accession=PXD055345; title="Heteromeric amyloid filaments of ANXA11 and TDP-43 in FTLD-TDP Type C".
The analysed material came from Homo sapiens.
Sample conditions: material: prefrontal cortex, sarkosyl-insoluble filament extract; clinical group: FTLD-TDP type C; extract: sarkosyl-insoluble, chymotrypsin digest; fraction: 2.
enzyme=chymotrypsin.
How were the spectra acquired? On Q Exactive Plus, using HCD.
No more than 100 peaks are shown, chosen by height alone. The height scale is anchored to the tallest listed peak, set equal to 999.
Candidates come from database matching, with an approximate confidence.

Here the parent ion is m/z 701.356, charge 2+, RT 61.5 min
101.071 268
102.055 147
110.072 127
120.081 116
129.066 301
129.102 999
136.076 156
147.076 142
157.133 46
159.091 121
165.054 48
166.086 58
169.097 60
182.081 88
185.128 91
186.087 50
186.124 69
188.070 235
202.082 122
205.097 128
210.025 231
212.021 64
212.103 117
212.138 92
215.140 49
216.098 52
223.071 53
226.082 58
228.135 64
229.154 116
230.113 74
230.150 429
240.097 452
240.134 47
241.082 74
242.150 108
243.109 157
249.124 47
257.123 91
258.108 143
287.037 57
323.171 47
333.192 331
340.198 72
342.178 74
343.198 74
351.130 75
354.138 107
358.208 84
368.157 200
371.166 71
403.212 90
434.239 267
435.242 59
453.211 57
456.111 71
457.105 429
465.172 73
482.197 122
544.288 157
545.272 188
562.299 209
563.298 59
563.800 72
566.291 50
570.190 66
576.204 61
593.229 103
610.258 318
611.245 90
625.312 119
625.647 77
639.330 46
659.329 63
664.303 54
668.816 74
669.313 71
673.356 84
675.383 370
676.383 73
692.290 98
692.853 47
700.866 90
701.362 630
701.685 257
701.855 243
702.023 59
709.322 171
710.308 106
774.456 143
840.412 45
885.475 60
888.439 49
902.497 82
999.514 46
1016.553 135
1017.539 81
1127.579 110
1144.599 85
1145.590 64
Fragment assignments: 205.097: y1 +W | 333.192: y2 +K | 434.239: y3 +T | 562.299: y4 +Q | 675.383: y5 +L | 774.456: y6 +V | 902.497: y7 +Q | 1016.553: y8 +N | 1144.599: y9 +Q | 258.108: b2 +EQ | 840.412: b7 | 544.288: y4-H2O | 545.272: y4-NH3 | 885.475: y7-NH3 | 999.514: y8-NH3 | 1127.579: y9-NH3 | 563.800: y9-H2O 2+ | 240.097: b2-H2O | 241.082: b2-NH3 | 368.157: b3-H2O | 482.197: b4-H2O | 610.258: b5-H2O | 611.245: b5-NH3 | 709.322: b6-H2O | 710.308: b6-NH3 | 102.055: a1 | 230.113: a2 | 692.853: p-NH3 2+ | 701.362: p 2+ | 340.198: internal-QTK-H2O | 342.178: internal-NQV | 343.198: internal-LQT | 358.208: internal-QTK | 371.166: internal-QQN | 101.071: imm(Q) | 159.091: imm(W) | 435.242: y3 13C | 563.298: y4 13C | 676.383: y5 13C
Call: EQQNQVLQTKW (almost certain, 99%)
Neutral mass: 1400.697 Da; Order not shown by the fragments: E1-Q2